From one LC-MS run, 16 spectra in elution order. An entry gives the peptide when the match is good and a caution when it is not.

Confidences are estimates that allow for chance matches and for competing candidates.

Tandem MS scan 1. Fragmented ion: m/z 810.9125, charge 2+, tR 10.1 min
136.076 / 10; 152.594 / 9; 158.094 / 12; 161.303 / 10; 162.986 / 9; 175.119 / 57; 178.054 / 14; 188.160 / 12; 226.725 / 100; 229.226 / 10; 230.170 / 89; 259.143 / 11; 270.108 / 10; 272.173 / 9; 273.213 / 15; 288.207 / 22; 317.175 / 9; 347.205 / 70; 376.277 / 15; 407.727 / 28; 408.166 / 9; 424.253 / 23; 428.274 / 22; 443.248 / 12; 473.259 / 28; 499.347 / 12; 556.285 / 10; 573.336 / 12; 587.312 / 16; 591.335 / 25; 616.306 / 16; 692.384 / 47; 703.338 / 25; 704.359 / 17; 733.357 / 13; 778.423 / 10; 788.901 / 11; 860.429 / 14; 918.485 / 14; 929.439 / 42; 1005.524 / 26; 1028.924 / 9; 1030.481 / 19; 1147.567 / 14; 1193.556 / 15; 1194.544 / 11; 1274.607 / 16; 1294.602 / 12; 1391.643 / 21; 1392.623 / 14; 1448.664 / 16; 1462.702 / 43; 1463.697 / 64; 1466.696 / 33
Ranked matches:
  (tmt)-PTYTPESPGDATR [99%]
Molecular formula: C67[13C]4H110N17[15N]O25
Peak assignments: 230.170 tag ion, 347.205 y3, 175.119 y1, 692.384 b4, 929.439 y9, 1005.524 b7, 591.335 b3, 703.338 y7, 428.274 b2, 1030.481 y10, 1274.607 b10, 616.306 y6, 1193.556 y11, 918.485 b6, 158.094 y1-NH3, 573.336 b3-H2O, 1294.602 y12, 1194.544 y11 13C, 259.143 y2-NH3, 136.076 imm Y, 270.108 PGD internal

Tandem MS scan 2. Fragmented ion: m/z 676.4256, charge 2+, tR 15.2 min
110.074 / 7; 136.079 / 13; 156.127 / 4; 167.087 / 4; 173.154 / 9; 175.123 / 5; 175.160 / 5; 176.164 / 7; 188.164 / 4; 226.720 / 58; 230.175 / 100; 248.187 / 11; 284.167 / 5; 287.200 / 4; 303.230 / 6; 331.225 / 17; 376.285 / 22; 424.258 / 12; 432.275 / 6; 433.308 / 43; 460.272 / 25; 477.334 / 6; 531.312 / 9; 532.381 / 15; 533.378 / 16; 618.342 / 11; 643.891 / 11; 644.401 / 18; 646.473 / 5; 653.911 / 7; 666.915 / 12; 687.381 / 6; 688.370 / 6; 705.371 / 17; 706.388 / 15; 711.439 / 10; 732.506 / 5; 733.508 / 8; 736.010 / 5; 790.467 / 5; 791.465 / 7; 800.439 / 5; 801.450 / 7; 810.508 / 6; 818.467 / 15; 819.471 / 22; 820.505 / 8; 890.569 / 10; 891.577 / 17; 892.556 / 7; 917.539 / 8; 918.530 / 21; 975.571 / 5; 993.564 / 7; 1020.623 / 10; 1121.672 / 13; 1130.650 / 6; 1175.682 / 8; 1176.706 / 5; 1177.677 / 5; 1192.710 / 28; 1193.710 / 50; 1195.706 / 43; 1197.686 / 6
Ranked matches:
  (tmt)-TEASSLVGK(tmt) via the M+2 peak [99%]
Molecular formula: C53[13C]8H106N12[15N]2O19
Peak assignments: 230.175 tag ion, 433.308 y2, 460.272 b2, 819.471 b6 13C, 376.285 y1, 918.530 b7 13C, 705.371 b5, 891.577 y7 13C, 331.225 b1, 533.378 y3 13C, 818.467 b6, 532.381 y3, 666.915 p-NH3²⁺, 618.342 b4, 890.569 y7, 531.312 b3, 917.539 b7, 733.508 y5 13C, 801.450 b6-H2O 13C, 791.465 a6 13C, 303.230 a1, 432.275 a2, 687.381 b5-H2O, 800.439 b6-H2O, 790.467 a6, 732.506 y5

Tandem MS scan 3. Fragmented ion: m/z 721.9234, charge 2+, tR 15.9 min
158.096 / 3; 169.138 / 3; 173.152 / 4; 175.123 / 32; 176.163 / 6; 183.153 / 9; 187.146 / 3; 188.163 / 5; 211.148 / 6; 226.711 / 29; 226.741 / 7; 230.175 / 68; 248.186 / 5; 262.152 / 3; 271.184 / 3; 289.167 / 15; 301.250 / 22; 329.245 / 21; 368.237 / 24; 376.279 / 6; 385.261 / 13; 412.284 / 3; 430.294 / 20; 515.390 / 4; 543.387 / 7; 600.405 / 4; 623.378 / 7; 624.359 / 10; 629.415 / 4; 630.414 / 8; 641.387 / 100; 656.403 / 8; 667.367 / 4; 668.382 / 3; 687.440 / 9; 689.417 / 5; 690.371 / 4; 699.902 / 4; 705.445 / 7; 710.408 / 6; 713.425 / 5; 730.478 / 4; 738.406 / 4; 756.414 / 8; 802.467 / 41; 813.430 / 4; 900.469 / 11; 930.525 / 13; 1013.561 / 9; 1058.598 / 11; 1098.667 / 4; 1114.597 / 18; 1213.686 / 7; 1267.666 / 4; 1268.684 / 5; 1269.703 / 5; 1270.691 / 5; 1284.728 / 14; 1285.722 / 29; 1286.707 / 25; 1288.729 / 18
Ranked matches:
  (tmt)-VTLSGN(deam)QQPIR [99%]
Molecular formula: C59[13C]4H108N17[15N]O20
Peak assignments: 641.387 y5, 230.175 tag ion, 802.467 b6, 175.123 y1, 368.237 y3-NH3, 301.250 a1, 329.245 b1, 430.294 b2, 1114.597 y10, 385.261 y3, 930.525 b7, 900.469 y8, 1058.598 b8, 624.359 y5-NH3, 1013.561 y9, 687.440 b5, 183.153 PI-CO internal, 630.414 b4, 756.414 y6, 543.387 b3, 211.148 PI internal, 713.425 p-NH3²⁺, 515.390 a3, 813.430 y7, 412.284 b2-H2O, 271.184 y2-NH3, 158.096 y1-NH3

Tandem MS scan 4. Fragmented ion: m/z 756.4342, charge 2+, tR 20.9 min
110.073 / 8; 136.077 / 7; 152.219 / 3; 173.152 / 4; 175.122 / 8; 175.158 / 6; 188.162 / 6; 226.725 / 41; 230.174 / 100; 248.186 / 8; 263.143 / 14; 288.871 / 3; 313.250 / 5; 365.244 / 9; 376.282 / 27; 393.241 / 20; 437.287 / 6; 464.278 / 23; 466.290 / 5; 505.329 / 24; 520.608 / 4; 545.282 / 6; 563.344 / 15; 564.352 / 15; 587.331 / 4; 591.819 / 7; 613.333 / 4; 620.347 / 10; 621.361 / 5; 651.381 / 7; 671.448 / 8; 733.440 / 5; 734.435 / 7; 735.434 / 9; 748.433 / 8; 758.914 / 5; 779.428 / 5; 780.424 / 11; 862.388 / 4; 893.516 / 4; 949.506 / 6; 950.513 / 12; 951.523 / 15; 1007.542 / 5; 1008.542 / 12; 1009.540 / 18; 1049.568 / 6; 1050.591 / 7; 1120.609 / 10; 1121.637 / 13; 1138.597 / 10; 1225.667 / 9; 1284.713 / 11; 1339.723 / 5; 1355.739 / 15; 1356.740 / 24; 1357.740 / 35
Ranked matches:
  (tmt)-YAVSELDEK(tmt) [99%]
Molecular formula: C62[13C]8H112N12[15N]2O22
Peak assignments: 230.174 tag ion, 376.282 y1, 505.329 y2, 464.278 b2, 393.241 b1, 563.344 b3, 620.347 y3, 365.244 a1, 136.077 imm Y, 949.506 y6, 1007.542 b7, 621.361 y3 13C, 733.440 y4, 779.428 b5

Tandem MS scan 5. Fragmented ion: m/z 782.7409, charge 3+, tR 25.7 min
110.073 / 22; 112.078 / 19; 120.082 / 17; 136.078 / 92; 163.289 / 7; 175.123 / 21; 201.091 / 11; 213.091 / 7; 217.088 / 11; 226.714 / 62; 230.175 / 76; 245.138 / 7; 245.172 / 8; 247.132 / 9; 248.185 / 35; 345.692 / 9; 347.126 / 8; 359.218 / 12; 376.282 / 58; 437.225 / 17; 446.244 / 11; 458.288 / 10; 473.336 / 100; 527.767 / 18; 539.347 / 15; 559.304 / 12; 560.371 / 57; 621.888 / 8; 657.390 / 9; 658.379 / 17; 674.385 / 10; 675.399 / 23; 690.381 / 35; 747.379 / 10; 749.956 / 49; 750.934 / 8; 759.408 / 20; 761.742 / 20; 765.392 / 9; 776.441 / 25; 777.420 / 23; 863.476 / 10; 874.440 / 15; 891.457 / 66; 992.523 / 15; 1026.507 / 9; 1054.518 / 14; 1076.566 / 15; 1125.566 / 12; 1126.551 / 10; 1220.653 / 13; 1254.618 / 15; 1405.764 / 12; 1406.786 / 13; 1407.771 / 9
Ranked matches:
  (tmt)-ESPFSNYAEVSETN(deam)SPK(tmt) via the M+1 peak [90%]
Molecular formula: C97[13C]8H159N21[15N]2O37
Peak assignments: 473.336 y2, 136.078 imm Y, 230.175 tag ion, 891.457 b6, 376.282 y1, 560.371 y3, 690.381 b4, 776.441 y5, 675.399 y4, 777.420 b5, 759.408 b5-H2O, 658.379 y4-NH3, 120.082 imm F, 1254.618 b9, 992.523 y7, 874.440 b6-NH3, 1054.518 b7, 1220.653 y9, 1125.566 b8, 359.218 b1, 446.244 b2, 201.091 AE internal, 217.088 SE internal, 1126.551 b8 13C, 657.390 y4-H2O

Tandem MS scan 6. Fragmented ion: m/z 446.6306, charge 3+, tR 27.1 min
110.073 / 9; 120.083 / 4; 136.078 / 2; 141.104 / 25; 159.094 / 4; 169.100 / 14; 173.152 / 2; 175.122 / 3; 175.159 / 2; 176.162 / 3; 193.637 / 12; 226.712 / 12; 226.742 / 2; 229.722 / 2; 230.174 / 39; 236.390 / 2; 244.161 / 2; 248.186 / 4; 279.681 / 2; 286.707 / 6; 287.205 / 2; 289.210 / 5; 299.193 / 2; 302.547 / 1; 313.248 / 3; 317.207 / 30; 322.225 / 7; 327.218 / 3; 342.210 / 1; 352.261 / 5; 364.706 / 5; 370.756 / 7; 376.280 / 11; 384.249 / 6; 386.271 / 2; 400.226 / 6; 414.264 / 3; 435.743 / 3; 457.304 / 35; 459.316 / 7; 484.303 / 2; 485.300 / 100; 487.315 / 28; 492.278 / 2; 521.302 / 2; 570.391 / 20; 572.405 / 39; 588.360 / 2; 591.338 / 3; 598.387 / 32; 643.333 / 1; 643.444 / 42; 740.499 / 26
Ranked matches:
  (tmt)-SPAIPALT(-h2o)K(tmt) [90%]
Molecular formula: C57[13C]8H110N12[15N]2O15
Peak assignments: 485.300 b3, 643.444 y4, 230.174 tag ion, 572.405 y3, 457.304 a3, 598.387 b4, 317.207 b1, 740.499 y5, 141.104 PA-CO internal, 570.391 a4, 169.100 PA internal, 376.280 y1, 459.316 y2, 370.756 y5²⁺, 322.225 y4²⁺, 286.707 y3²⁺, 289.210 a1, 414.264 b2, 287.205 y3²⁺ 13C, 386.271 a2

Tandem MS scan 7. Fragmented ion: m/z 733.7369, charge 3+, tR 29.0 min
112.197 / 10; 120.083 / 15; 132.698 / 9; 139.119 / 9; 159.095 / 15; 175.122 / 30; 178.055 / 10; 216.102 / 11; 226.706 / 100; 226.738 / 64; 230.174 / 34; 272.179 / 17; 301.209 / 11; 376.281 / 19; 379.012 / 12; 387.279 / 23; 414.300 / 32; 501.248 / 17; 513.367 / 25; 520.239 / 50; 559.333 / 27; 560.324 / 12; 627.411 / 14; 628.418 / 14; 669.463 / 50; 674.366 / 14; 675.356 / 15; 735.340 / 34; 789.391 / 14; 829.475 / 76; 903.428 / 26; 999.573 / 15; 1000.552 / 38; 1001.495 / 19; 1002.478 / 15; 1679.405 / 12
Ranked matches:
  (tmt)-AIVNSDLGVTPNN(deam)DGDVIR [65%]
  (tmt)-AIVNSDLGVTPNNDGDVIR via the M+1 peak [20%]
A deamidated peptide is hard to tell from a heavier isotope of the unmodified one.
Peak assignments (best match): 829.475 b6, 230.174 tag ion, 414.300 b2, 175.122 y1, 559.333 y5, 903.428 y8, 513.367 b3, 387.279 y3, 999.573 b8, 789.391 y7, 627.411 b4, 674.366 y6, 301.209 b1

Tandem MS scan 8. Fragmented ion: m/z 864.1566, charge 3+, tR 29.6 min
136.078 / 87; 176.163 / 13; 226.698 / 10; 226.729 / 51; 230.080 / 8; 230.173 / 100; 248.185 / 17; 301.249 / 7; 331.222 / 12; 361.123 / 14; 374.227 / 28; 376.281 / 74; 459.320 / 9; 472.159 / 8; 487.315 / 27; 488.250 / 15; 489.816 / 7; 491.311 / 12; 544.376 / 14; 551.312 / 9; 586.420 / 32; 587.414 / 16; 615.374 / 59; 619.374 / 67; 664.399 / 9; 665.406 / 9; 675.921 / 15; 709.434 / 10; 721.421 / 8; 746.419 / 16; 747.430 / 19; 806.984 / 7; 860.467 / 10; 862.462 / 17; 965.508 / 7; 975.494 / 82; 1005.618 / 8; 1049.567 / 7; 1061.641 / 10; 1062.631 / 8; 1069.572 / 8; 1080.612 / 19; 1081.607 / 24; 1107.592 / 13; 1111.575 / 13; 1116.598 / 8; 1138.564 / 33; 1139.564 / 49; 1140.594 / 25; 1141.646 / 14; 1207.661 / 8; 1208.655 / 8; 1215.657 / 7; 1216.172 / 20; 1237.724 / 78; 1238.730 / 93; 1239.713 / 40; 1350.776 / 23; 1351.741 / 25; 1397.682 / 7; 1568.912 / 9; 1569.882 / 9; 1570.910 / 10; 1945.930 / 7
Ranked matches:
  (tmt)-GSIQMNDYVIPYK(tmt)EDK(tmt) via the M+3 peak [99%]
Molecular formula: C108[13C]12H190N23[15N]3O34S
Peak assignments: 230.173 tag ion, 1238.730 y6 13C, 136.078 imm Y, 975.494 b7, 1237.724 y6, 376.281 y1, 619.374 y6²⁺, 615.374 b4, 1139.564 b8 13C, 1239.713 y6 13C2, 1138.564 b8, 374.227 b2, 487.315 b3, 747.430 PYK(tmt)E internal, 862.462 PYK(tmt)ED internal, 746.419 b5, 675.921 y7²⁺, 361.123 MND internal, 1107.592 y14²⁺, 491.311 y2, 860.467 b6, 459.320 a3, 230.080 ND internal, 806.984 y9²⁺

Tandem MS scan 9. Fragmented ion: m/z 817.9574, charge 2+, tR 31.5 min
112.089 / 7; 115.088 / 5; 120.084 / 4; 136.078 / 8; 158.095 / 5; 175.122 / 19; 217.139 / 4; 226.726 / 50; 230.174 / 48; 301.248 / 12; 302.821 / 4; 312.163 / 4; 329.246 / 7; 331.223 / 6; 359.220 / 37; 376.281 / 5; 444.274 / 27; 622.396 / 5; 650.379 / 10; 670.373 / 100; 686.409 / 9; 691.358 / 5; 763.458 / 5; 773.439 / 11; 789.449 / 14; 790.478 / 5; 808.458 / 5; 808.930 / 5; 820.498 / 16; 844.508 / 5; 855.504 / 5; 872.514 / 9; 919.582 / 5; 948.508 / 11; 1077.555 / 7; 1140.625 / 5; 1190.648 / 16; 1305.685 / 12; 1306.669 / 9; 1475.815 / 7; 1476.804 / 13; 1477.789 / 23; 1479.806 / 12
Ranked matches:
  (tmt)-VDIESVAGTGPFGR via the M+1 peak [99%]
Molecular formula: C69[13C]4H117N18[15N]O23
Peak assignments: 230.174 tag ion, 444.274 b2, 175.122 y1, 1190.648 y12, 301.248 a1, 1305.685 y13, 773.439 b5, 948.508 y10, 686.409 b4, 872.514 b6, 1306.669 y13 13C, 1077.555 y11, 329.246 b1, 112.089 imm R-NH3, 844.508 a6, 158.095 y1-NH3, 1140.625 b10-H2O, 808.458 p-H2O²⁺, 691.358 y7, 808.930 p-NH3²⁺, 120.084 imm F

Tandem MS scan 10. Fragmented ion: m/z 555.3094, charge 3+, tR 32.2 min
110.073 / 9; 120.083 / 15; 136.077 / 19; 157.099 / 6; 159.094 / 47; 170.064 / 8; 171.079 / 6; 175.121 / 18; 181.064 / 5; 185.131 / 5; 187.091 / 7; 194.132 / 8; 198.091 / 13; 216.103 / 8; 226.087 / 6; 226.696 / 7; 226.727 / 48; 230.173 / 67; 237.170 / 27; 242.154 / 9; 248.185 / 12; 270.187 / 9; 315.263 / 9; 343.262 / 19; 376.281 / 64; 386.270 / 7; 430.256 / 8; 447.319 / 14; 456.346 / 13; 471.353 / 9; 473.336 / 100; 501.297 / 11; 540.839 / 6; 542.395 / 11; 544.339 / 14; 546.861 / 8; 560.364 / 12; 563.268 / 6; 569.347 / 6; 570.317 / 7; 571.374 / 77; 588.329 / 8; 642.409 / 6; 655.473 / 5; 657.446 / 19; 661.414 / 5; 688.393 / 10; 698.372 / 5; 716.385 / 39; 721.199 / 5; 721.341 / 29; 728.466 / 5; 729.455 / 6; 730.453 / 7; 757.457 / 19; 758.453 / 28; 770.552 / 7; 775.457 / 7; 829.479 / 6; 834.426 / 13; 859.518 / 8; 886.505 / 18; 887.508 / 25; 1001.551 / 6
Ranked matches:
  (tmt)-AEASQIISALC(cam)DR via the M+1 peak [90%]
Molecular formula: C66[13C]4H120N19[15N]O24S
Peak assignments: 230.173 tag ion, 716.385 b5, 721.341 y6, 175.121 y1, 834.426 y7, 501.297 b3, 688.393 a5, 430.256 b2, 588.329 b4, 570.317 b4-H2O, 829.479 b6, 563.268 y4, 698.372 b5-H2O

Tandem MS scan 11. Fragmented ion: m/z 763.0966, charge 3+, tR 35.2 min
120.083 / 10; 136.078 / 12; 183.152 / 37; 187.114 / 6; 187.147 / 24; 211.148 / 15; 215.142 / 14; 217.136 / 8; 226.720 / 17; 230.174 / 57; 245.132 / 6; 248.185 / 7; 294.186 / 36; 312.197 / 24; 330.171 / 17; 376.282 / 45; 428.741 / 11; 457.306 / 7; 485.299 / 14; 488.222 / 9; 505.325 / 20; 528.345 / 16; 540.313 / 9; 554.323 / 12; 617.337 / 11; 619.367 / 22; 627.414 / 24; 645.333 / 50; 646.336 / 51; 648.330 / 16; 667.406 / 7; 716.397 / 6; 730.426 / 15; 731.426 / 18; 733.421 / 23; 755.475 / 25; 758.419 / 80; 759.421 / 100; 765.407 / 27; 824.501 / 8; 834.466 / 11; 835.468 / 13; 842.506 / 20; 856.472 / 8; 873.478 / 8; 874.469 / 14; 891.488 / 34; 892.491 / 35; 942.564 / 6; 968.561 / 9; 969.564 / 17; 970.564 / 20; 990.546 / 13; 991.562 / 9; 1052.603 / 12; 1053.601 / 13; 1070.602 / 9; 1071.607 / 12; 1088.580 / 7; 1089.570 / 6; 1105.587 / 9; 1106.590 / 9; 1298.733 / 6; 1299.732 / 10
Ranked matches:
  (tmt)-PSAC(cam)LPITIDVGTNNEK(tmt) [99%]
Molecular formula: C93[13C]8H169N23[15N]2O32S
Peak assignments: 758.419 b5, 230.174 tag ion, 645.333 b4, 376.282 y1, 294.186 PIT-H2O internal, 892.491 y6 13C, 891.488 y6, 312.197 PIT internal, 733.421 y4, 619.367 y3, 505.325 y2, 330.171 TID internal, 730.426 a5, 485.299 b3, 874.469 y6-NH3, 834.466 y5, 617.337 a4, 968.561 b7, 540.313 PITID internal, 1106.590 y8 13C, 1105.587 y8, 873.478 y6-H2O, 457.306 a3

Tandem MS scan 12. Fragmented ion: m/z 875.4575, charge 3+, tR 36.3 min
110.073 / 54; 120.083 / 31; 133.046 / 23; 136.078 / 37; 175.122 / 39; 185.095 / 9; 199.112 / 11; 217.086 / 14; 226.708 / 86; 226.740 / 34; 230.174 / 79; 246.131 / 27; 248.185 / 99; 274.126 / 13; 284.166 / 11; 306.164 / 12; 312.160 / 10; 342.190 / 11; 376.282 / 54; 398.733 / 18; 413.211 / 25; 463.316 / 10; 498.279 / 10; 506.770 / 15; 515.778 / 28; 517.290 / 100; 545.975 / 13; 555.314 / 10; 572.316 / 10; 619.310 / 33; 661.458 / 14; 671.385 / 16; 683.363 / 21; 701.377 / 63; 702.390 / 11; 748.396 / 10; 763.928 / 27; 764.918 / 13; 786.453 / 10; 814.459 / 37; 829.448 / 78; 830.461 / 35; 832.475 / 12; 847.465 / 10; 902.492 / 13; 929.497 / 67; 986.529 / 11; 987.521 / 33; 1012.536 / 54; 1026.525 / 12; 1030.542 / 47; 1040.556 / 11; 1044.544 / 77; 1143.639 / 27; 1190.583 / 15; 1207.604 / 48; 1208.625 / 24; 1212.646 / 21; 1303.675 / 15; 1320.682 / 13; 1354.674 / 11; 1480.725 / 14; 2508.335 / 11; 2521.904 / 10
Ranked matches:
  (tmt)-ESAPSLDTIC(cam)LYGGTPIGQQMR via the M+1 peak [99%]
Molecular formula: C109[13C]4H184N29[15N]O37S2
Peak assignments: 517.290 b3, 230.174 tag ion, 829.448 y7, 1044.544 y10, 929.497 b7, 701.377 b5, 1012.536 b8-H2O, 1207.604 y11, 1030.542 b8, 175.122 y1, 814.459 b6, 136.078 imm Y, 830.461 y7 13C, 987.521 y9, 619.310 y5, 1143.639 b9, 246.131 IC(cam)-CO internal, 413.211 PSLD internal, 1208.625 y11 13C, 133.046 imm C(cam), 683.363 b5-H2O, 1303.675 b10, 1190.583 y11-NH3, 217.086 DT internal, 1480.725 y13, 274.126 IC(cam) internal, 1320.682 y12, 306.164 y2, 1026.525 y10-H2O, 702.390 b5 13C, 199.112 TP internal, 185.095 PS internal

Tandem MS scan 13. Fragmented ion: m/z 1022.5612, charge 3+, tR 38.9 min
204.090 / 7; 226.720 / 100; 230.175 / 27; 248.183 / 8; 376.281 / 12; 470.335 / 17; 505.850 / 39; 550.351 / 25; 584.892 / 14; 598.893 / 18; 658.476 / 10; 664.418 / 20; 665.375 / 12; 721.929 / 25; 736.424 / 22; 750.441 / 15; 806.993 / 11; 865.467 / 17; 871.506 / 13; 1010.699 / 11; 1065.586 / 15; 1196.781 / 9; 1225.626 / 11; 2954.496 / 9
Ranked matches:
  (tmt)-AK(tmt)PLAAWMN(deam)GLEVC(cam)SIEADSSK(tmt) [98%]
Molecular formula: C126[13C]12H224N29[15N]3O41S2
Peak assignments: 505.850 b6²⁺, 230.175 tag ion, 550.351 y3, 721.929 b9²⁺, 736.424 y5, 664.418 b8²⁺, 598.893 b7²⁺, 865.467 y6, 470.335 b5²⁺, 750.441 b10²⁺, 1065.586 y8, 871.506 b12²⁺, 376.281 y1, 665.375 y4, 1225.626 y9, 1010.699 b6, 806.993 b11²⁺, 658.476 b2, 1196.781 b7

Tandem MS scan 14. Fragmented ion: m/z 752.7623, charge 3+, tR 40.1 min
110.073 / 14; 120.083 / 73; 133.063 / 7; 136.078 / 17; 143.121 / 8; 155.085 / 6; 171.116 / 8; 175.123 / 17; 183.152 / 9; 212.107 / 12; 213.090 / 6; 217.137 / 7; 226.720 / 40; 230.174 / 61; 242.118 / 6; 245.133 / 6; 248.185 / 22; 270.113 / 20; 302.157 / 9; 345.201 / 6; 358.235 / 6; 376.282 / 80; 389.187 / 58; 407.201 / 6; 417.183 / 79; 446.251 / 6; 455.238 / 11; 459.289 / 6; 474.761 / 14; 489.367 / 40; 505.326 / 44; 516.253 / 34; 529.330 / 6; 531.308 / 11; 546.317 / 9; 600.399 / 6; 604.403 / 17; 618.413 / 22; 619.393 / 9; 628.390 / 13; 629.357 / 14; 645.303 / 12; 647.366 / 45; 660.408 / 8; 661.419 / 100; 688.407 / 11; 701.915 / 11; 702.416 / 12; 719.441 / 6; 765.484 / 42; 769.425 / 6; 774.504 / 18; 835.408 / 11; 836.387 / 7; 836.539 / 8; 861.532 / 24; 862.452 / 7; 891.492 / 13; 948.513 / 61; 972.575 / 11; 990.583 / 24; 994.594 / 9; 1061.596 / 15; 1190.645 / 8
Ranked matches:
  (tmt)-QTSTPFGLEAGTAFELK(tmt) via the M+1 peak [99%]
Molecular formula: C97[13C]8H165N21[15N]2O31
Peak assignments: 376.282 y1, 120.083 imm F, 948.513 b7, 230.174 tag ion, 647.366 b4, 765.484 y4, 489.367 y2, 618.413 y3, 1061.596 b8, 629.357 b4-H2O, 891.492 b6, 302.157 PFG internal, 546.317 b3, 994.594 y7, 1190.645 b9, 358.235 b1, 600.399 y3-H2O, 459.289 b2

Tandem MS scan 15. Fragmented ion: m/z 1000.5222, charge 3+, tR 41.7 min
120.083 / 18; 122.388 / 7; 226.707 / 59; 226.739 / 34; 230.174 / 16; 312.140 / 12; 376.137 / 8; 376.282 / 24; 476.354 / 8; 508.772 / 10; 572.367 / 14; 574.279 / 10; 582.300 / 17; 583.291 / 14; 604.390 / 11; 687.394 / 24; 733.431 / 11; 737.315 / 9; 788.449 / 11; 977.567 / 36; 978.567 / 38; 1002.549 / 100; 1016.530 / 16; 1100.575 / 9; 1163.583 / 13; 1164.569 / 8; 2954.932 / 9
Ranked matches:
  (tmt)-AATVDTNNM(ox)PMTGVVFQPFEEVK(tmt) [85%]
Molecular formula: C127[13C]8H213N29[15N]2O41S2
Peak assignments: 978.567 y6 13C, 977.567 y6, 687.394 b5, 376.282 y1, 120.083 imm F, 230.174 tag ion, 1016.530 b8, 572.367 b4, 1163.583 b9, 788.449 b6, 604.390 y3, 733.431 y4, 376.137 NNM(ox) internal, 1164.569 b9 13C

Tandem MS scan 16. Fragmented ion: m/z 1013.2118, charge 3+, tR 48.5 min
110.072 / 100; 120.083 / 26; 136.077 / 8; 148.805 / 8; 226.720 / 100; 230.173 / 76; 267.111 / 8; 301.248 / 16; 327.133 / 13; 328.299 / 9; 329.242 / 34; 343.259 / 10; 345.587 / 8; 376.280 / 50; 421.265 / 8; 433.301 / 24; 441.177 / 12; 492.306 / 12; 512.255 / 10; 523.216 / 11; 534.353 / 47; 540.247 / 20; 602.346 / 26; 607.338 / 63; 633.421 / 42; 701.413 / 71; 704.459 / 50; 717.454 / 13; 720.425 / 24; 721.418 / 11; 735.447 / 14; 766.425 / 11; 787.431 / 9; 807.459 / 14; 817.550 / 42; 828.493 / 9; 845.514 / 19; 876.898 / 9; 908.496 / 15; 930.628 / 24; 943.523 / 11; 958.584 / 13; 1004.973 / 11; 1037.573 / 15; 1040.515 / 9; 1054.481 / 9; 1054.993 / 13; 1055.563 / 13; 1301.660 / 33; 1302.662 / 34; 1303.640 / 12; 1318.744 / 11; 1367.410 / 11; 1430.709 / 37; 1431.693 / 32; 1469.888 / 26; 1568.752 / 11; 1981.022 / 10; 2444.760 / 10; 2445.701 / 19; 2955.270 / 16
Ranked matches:
  (tmt)-VYDISTFMDEHPGGDNVLLAVTGK(tmt) via the M+1 peak [98%]
Molecular formula: C130[13C]8H216N30[15N]2O42S
Peak assignments: 110.072 imm H, 230.173 tag ion, 607.338 b3, 704.459 y5, 376.280 y1, 534.353 y3, 817.550 y6, 633.421 y4, 1430.709 b10, 1302.662 b22²⁺, 329.242 b1, 1301.660 b9, 1431.693 b10 13C, 1469.888 y13, 120.083 imm F, 720.425 b4, 433.301 y2, 930.628 y7, 540.247 PGGDNV internal, 301.248 a1, 1037.573 b7-H2O, 908.496 b6, 735.447 y13²⁺, 807.459 b5, 327.133 PGGD internal, 1055.563 b7, 492.306 b2, 441.177 PGGDN internal, 721.418 b4 13C, 136.077 imm Y, 267.111 EH internal

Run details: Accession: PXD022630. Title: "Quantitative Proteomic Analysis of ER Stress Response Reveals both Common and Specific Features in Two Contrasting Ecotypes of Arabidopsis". Species: Arabidopsis thaliana. The sample: material: whole seedlings. Enzyme: trypsin. Acquisition: HCD on Q Exactive.